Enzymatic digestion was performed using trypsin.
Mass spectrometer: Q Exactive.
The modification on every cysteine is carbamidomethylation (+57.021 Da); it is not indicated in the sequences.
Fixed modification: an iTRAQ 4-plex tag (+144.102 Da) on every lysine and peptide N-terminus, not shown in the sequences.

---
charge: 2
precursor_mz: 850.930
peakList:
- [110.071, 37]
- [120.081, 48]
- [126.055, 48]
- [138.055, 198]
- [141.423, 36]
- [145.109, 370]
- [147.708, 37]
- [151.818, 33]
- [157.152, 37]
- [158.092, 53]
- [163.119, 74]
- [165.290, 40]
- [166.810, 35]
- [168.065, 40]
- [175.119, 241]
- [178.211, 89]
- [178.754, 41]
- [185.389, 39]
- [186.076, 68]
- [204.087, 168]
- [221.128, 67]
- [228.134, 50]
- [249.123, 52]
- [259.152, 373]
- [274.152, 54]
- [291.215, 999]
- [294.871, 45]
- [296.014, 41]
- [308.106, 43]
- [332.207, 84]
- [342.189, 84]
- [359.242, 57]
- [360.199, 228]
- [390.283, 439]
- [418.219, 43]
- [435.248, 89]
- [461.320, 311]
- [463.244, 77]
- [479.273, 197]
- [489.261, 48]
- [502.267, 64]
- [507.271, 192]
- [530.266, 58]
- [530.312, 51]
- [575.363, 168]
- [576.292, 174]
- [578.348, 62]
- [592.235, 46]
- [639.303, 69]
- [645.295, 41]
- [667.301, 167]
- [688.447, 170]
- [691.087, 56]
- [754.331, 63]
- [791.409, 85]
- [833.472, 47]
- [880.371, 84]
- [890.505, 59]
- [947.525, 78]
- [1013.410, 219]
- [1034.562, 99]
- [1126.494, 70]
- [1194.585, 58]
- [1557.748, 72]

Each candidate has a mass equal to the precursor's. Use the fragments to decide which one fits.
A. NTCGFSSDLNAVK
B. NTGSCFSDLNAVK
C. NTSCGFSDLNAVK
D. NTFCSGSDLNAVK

The answer is D. b and y ions that find a matching peak: 10 for A, 10 for B, 10 for C and 16 for D.

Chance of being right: 99%
Ion assignments: y1 (291.22) | y2 (390.28) | y3 (461.32) | y4 (575.36) | y5 (688.45) | y7 (890.51) | y8 (947.53) | y9 (1034.56) | y10 (1194.59) | b1 (259.15) | b2 (360.20) | b3 (507.27) | b4 (667.30) | b5 (754.33) | b8 (1013.41) | b9 (1126.49) | b2-H2O (342.19) | b3-H2O (489.26) | b7-H2O (880.37) | a2 (332.21) | a3 (479.27) | a4 (639.30) | internal-TF-CO (221.13) | internal-LN (228.13) | internal-TF (249.12) | internal-FC (308.11) | immonium F (120.08) | whole tag (145.11)